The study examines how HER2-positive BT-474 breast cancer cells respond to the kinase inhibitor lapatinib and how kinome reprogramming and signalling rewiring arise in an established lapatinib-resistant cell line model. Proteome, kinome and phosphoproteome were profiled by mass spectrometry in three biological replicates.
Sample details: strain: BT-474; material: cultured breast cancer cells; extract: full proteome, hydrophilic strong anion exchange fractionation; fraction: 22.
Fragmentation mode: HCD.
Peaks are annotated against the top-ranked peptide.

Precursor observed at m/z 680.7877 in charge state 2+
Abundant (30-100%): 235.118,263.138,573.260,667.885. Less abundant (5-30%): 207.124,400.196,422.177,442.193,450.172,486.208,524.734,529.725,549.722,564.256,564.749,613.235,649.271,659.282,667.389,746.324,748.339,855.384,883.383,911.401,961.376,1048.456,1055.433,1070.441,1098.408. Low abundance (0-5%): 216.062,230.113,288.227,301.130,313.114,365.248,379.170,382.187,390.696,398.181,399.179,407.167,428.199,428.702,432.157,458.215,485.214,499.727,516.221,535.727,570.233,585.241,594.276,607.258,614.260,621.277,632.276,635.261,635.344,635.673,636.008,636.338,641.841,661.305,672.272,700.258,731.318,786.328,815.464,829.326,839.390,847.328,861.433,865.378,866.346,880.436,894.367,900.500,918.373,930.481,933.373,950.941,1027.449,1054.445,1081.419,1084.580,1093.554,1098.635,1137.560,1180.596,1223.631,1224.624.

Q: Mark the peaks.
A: 263.138 [y2 +PF]; 400.196 [y3 +H]; 661.305 [y5 +FN]; 748.339 [y6 +S]; 911.401 [y7 +Y]; 1048.456 [y8 +H]; 524.734 [y8 2+]; 573.260 [y9 2+ +P]; 216.062 [b2 +(+43.01)-GD]; 313.114 [b3 +P]; 450.172 [b4 +H]; 613.235 [b5 +Y]; 847.328 [b7 +SF]; 961.376 [b8 +N]; 549.722 [b9 2+ +H]; 382.187 [y3-H2O]; 731.318 [y6-NH3]; 894.367 [y7-NH3]; 516.221 [y8-NH3 2+]; 564.256 [y9-H2O 2+]; 564.749 [y9-NH3 2+]; 432.157 [b4-H2O]; 829.326 [b7-H2O]; 1081.419 [b9-NH3]; 422.177 [a4]; 585.241 [a5]; 672.272 [precursor-NH3 2+]; 207.124 [internal PH-CO]; 235.118 [internal PH]; 301.130 [internal HY]; 398.181 [internal PHY]; 399.179 [internal FNH]; 485.214 [internal PHYS]; 486.208 [internal SFNH]; 632.276 [internal PHYSF]; 746.324 [internal PHYSFN]

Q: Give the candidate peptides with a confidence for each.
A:
* (+43.01)-GDPHYSFNHPF - almost certain